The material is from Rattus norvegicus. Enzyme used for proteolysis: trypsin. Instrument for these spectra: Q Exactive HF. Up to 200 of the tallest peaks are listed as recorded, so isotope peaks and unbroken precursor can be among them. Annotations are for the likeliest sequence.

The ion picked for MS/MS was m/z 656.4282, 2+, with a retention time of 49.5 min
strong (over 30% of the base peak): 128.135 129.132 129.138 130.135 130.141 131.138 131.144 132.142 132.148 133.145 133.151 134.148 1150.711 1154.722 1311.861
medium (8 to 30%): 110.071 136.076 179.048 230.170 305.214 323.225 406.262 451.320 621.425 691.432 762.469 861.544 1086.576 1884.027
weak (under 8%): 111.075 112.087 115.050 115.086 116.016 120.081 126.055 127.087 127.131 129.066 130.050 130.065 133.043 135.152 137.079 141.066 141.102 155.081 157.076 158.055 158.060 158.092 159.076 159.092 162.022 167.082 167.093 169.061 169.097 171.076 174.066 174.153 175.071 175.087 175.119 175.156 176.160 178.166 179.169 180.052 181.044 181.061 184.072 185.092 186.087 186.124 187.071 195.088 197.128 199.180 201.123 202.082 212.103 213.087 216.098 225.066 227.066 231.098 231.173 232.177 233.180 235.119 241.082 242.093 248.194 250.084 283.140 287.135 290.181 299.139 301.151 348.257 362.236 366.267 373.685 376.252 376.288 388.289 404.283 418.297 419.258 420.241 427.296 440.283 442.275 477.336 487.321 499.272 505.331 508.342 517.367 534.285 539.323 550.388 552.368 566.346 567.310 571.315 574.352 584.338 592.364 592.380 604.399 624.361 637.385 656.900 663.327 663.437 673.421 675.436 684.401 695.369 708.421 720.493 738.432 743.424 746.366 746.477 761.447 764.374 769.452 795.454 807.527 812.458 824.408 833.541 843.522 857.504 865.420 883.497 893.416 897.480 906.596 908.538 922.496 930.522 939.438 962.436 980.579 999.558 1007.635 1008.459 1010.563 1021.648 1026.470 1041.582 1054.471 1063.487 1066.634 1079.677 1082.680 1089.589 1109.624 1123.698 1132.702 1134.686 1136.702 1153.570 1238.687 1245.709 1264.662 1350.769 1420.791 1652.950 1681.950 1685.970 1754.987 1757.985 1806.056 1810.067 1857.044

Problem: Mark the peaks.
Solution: y1 +K[TMTpro] 451.32, y2 +V 550.39, y3 +A 621.43, y4 +V 720.49, y5 +S 807.53, y6 +V 906.60, b1 +[TMTpro]-T 406.26, b2 +V 505.33, b3 +S 592.36, b4 +V 691.43, b5 +A 762.47, b6 +V 861.54, y3-NH3 604.40, b2-H2O 487.32, b3-H2O 574.35, b4-H2O 673.42, b6-H2O 843.52, a2 477.34, a4 663.44, a6 833.54, whole tag 305.21, reporter ion 127.13, reporter ion 128.14, reporter ion 129.13, reporter ion 129.14, reporter ion 130.14, reporter ion 130.14, reporter ion 131.14, reporter ion 131.14, reporter ion 132.14, reporter ion 132.15, reporter ion 133.15, reporter ion 133.15, reporter ion 134.15, reporter ion 135.15

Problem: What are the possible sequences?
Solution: [TMTpro]-TVSVAVK[TMTpro], confident
Further peaks fit a co-eluting peptide: [TMTpro]-VLSAADK[TMTpro] [z=2] - b2 517.37, y2 566.35, y3 637.39, b4 675.44, y4 708.42, b5 746.48, y5 795.45, y6 908.54